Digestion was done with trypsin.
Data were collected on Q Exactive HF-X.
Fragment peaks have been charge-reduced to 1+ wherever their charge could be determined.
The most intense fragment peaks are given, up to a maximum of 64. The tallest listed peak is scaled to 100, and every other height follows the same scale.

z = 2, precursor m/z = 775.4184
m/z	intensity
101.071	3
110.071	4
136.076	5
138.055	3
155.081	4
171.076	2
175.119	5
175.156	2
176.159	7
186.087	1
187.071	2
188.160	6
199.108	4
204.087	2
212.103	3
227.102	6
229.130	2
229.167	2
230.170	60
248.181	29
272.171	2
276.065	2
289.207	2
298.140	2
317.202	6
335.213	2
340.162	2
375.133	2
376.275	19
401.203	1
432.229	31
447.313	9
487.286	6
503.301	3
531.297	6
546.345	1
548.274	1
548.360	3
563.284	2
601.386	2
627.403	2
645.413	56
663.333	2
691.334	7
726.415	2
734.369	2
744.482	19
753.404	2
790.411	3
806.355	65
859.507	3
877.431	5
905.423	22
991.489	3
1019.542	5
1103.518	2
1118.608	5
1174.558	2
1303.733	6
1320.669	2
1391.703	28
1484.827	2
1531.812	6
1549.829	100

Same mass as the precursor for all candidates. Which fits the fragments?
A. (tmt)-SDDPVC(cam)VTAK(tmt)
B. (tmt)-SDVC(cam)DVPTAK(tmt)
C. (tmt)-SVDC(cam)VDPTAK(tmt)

Final answer: B, (tmt)-SDVC(cam)DVPTAK(tmt).

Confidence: 99%
What each peak is: 376.275 y1, 447.313 y2, 548.360 y3, 645.413 y4, 744.482 y5, 859.507 y6, 1019.542 y7, 1118.608 y8, 317.202 b1, 432.229 b2, 531.297 b3, 691.334 b4, 806.355 b5, 905.423 b6, 1103.518 b8, 1174.558 b9, 627.403 y4-H2O, 289.207 a1, 503.301 a3, 663.333 a4, 877.431 a6, 1549.829 precursor, 199.108 int(PT), 276.065 int(C(cam)D), 375.133 int(DVC(cam)), 230.170 cleaved tag